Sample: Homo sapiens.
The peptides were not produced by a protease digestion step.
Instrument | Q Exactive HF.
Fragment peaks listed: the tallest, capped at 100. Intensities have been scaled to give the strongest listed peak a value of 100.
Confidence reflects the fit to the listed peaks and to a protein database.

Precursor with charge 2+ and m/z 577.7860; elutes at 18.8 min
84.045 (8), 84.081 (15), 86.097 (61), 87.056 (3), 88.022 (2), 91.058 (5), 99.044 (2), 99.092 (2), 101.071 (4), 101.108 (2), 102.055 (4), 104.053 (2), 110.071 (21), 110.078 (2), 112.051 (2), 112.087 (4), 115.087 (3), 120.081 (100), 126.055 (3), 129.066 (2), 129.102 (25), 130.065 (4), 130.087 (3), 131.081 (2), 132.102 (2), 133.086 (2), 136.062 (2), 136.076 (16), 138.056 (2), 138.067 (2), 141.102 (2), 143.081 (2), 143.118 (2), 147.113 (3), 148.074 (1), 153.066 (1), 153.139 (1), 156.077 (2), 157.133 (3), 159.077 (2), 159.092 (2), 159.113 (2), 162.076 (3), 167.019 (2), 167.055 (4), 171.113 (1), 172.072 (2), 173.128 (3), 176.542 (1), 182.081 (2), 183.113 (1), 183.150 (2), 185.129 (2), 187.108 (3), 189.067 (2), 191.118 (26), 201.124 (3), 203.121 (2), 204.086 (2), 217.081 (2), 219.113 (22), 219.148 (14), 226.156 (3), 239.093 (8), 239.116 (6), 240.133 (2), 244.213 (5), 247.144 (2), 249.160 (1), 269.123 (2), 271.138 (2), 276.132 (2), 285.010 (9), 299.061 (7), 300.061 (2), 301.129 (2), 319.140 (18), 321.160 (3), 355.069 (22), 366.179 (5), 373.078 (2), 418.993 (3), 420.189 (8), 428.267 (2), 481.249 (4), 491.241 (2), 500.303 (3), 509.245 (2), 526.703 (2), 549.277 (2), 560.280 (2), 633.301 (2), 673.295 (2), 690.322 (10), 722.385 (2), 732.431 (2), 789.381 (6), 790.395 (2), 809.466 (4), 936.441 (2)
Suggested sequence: FAFVGNVTHY (99%)
Modified residues: none
Formula: C56H75N13O14
Calculated monoisotopic mass: 1153.5556 Da
Error: +1.6 ppm
Share of listed intensity explained: 47%
Backbone bonds with an ion: 7 of 9
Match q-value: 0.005
Protein match: ATP-binding cassette sub-family A member 2 (ABCA2, Q9BZC7)
Residues: 479-488
Neutral mass: 1153.557 Da
Stretches of unproven order: F1-A2, N6-V7
Peak annotations: 182.081 -> y1, 319.140 -> y2, 420.189 -> y3, 633.301 -> y5, 690.322 -> y6, 789.381 -> y7, 936.441 -> y8, 219.113 -> b2, 366.179 -> b3, 301.129 -> y2-18, 673.295 -> y6-17, 191.118 -> a2, 172.072 -> int. GN, 173.128 -> int. VT-28, 183.113 -> int. VT-18, 201.124 -> int. VT, 219.148 -> int. FV-28, 239.116 -> int. TH, 247.144 -> int. FV, 271.138 -> int. VGN, 87.056 -> immonium N, 110.071 -> immonium H, 120.081 -> immonium F, 136.076 -> immonium Y